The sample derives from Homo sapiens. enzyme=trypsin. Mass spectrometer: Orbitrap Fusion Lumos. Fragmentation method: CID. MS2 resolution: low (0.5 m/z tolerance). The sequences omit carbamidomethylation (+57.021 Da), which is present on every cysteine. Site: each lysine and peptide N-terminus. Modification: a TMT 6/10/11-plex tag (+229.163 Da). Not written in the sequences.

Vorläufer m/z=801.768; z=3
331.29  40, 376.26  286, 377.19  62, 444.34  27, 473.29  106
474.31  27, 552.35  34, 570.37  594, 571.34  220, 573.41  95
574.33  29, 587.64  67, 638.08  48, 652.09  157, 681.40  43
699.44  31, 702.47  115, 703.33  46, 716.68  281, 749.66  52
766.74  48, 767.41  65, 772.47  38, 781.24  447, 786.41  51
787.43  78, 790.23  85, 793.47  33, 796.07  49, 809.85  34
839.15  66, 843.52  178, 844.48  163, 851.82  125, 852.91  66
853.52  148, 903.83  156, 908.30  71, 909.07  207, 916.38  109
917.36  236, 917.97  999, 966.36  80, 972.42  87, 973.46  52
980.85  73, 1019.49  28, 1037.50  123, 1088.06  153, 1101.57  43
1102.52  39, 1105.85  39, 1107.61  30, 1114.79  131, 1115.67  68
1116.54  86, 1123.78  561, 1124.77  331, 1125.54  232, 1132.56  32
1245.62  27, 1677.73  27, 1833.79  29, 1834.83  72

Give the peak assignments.
376.26 y1
473.29 y2
570.37 y3
699.44 y4
786.41 y5
843.52 y6
972.42 y7
1101.57 y8
851.82 y11++
916.38 y12++
1037.50 y14++
331.29 b1
444.34 b2
573.41 b3
702.47 b4
652.09 b7++
716.68 b8++
781.24 b9++
1833.79 b12
917.36 b12++
966.36 b13++
552.35 y3-H2O
681.40 y4-H2O
796.07 prec-H2O+++
377.19 y1 isotope
474.31 y2 isotope
571.34 y3 isotope
574.33 b3 isotope
703.33 b4 isotope
973.46 y7 isotope

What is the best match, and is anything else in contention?
TLEENKEEEGSEPPK (confidence 99%)